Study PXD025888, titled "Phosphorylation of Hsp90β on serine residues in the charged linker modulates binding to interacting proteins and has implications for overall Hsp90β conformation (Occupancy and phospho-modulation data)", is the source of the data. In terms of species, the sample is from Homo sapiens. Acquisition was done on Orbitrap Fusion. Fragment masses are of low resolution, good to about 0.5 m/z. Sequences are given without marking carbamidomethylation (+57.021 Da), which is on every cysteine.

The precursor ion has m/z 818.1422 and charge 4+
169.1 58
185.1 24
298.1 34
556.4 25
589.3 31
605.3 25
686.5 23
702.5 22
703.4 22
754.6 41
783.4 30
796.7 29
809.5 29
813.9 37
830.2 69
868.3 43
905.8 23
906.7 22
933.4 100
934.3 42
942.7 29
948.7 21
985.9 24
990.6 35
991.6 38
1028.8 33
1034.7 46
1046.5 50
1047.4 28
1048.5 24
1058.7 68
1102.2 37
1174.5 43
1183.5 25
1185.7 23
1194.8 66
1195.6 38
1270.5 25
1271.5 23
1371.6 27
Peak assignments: 185.1 = y1; 589.3 = y4; 933.4 = y7; 1046.5 = y8; 1183.5 = y9; 1270.5 = y10; 1371.6 = y11; 686.5 = y11 2+; 990.6 = y16 2+; 1058.7 = y17 2+; 1102.2 = y18 2+; 1194.8 = y20 2+; 796.7 = y20 3+; 905.8 = y23 3+; 948.7 = y24 3+; 1034.7 = y26 3+; 169.1 = b2; 298.1 = b3; 783.4 = b7; 1185.7 = y20-H2O 2+; 868.3 = y14 2+ or y22 3+; 991.6 = y25 3+ or b18-H2O 2+; 813.9 = parent-H2O 4+; 934.3 = y7 M+1; 1047.4 = y8 M+1; 1271.5 = y10 M+1
Sequence: PAEEQLDVGQSK[+8.0142]DENIHTSHITQDEFQR[+10.0083]
Confidence in the match: very high, 99%
Close rivals: nothing close
Molecular formula: C124[13C]12H211N35[15N]6O52
Precursor error: +1.4 ppm
Matched intensity: 69%
Cleavages seen: 16 of 27
From protein: Centromere protein C (CENPC, Q03188)
Organism: Homo sapiens
Measured neutral mass: 3268.540 Da